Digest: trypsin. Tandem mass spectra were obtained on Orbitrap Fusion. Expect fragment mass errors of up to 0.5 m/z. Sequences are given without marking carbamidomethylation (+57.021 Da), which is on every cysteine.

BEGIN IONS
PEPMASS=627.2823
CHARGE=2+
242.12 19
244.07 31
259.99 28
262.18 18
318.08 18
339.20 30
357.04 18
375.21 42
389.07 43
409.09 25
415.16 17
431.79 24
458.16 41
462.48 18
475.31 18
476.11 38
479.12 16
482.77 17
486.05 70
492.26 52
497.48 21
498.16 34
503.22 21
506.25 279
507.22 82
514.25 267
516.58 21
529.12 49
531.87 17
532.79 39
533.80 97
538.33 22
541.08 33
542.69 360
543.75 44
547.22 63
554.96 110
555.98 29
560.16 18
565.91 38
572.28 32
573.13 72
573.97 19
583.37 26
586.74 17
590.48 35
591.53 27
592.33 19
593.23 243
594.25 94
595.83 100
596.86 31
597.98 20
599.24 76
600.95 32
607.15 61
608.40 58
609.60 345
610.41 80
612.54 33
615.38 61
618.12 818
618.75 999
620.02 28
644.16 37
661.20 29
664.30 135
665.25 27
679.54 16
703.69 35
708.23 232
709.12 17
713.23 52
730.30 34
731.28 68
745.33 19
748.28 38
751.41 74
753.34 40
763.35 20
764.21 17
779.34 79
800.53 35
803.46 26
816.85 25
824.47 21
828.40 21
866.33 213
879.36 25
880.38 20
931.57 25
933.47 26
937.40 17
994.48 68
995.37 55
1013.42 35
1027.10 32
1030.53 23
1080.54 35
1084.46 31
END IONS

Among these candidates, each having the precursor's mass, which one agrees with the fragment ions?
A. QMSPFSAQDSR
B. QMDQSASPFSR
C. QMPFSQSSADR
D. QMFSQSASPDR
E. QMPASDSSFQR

Candidate B: QMDQSASPFSR.

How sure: very high
Peaks accounted for: b(2) at 259.99 | y(2) at 262.18 | b(3) at 375.21 | b(4) at 503.22 | y(4) at 506.25 | y(4) 13C at 507.22 | b(5)-H2O at 572.28 | y(5) at 593.23 | y(5) 13C at 594.25 | precursor-H2O^2 at 618.75 | b(6) at 661.20 | y(6) at 664.30 | y(6) 13C at 665.25 | b(7)-H2O at 730.30 | b(7)-NH3 at 731.28 | b(7) at 748.28 | y(7) at 751.41 | b(8)-NH3 at 828.40 | y(8) at 879.36 | y(9) at 994.48